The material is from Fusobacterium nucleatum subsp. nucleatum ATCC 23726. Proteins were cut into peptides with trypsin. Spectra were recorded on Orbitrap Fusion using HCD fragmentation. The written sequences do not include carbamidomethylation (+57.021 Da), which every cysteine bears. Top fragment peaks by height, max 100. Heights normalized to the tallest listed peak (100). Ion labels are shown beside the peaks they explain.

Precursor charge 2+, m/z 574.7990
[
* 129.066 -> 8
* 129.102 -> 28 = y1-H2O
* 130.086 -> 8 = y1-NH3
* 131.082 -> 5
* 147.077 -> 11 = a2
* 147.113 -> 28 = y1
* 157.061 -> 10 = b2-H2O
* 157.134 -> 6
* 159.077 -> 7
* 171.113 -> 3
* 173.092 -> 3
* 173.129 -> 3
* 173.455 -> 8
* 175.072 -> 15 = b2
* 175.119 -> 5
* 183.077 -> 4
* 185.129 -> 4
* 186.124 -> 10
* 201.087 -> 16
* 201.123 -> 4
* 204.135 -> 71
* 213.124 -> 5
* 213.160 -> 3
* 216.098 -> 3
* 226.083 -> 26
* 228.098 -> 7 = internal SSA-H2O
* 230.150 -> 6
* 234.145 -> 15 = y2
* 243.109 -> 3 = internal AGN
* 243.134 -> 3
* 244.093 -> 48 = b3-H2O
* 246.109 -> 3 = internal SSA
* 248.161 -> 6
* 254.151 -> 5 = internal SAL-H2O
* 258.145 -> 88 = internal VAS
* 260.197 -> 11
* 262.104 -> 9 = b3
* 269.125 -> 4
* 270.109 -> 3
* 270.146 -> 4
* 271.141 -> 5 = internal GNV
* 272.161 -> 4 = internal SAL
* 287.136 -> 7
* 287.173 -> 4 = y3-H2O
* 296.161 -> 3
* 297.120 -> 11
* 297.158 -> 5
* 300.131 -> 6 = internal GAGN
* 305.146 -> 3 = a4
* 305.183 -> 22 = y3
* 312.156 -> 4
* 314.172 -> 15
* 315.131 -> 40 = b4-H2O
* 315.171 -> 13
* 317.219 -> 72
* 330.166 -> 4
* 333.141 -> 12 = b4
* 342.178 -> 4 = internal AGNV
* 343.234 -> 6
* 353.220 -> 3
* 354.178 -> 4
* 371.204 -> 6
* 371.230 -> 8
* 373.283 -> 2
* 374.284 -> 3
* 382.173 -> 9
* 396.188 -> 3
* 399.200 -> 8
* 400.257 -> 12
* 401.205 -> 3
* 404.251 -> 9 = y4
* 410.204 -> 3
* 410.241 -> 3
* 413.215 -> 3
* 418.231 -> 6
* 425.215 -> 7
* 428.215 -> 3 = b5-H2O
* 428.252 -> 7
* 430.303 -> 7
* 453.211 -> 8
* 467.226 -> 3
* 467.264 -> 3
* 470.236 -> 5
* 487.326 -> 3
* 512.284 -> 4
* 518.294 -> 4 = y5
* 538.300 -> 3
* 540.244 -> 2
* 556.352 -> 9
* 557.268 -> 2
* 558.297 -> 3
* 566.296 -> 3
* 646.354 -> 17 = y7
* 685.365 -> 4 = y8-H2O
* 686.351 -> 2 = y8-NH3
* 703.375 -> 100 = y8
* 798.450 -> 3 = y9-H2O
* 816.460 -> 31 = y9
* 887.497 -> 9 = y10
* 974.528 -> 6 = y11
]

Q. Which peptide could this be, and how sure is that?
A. SSSALGAGNVASK
Confidence: 99%

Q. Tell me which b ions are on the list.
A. b2, b3 and b4.

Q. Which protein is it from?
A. Hep/Hag repeat protein (HMPREF0397_1721, D5RET6), residues 302 to 314.